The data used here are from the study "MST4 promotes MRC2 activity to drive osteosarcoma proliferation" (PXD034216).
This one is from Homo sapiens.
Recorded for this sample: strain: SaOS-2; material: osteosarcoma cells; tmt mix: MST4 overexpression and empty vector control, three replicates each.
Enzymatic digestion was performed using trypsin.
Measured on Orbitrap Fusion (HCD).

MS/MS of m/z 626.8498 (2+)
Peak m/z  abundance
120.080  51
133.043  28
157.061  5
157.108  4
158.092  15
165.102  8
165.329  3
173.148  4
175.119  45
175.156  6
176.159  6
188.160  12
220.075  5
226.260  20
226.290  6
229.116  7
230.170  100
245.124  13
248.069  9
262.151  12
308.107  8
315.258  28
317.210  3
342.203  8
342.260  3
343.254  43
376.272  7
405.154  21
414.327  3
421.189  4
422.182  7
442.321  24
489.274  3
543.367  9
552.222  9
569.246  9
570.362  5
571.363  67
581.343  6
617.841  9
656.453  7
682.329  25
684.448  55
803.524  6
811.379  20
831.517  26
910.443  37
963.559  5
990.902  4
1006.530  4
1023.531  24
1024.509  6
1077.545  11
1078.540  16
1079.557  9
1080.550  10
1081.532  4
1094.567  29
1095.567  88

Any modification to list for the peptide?
Yes. Mods: a TMT 6/10/11-plex tag on the N-terminus and carbamidomethylation on C6.

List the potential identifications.
#1 [TMT6plex]-LVELFC[Carbamidomethyl]SR, probability 0.99

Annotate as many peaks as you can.
175.119 is y1; 262.151 is y2; 422.182 is y3; 569.246 is y4; 682.329 is y5; 811.379 is y6; 910.443 is y7; 343.254 is b1; 442.321 is b2; 571.363 is b3; 684.448 is b4; 831.517 is b5; 157.108 is y1-H2O; 158.092 is y1-NH3; 245.124 is y2-NH3; 405.154 is y3-NH3; 552.222 is y4-NH3; 315.258 is a1; 414.327 is a2; 543.367 is a3; 656.453 is a4; 803.524 is a5; 617.841 is parent-H2O++; 220.075 is int. C[Carbamidomethyl]S-CO; 229.116 is int. VE; 248.069 is int. C[Carbamidomethyl]S; 308.107 is int. FC[Carbamidomethyl]; 342.203 is int. VEL; 421.189 is int. LFC[Carbamidomethyl]; 120.080 is imm(F); 133.043 is imm(C(cam)); 230.170 is cleaved tag

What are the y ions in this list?
y1, y2, y3, y4, y5, y6 and y7.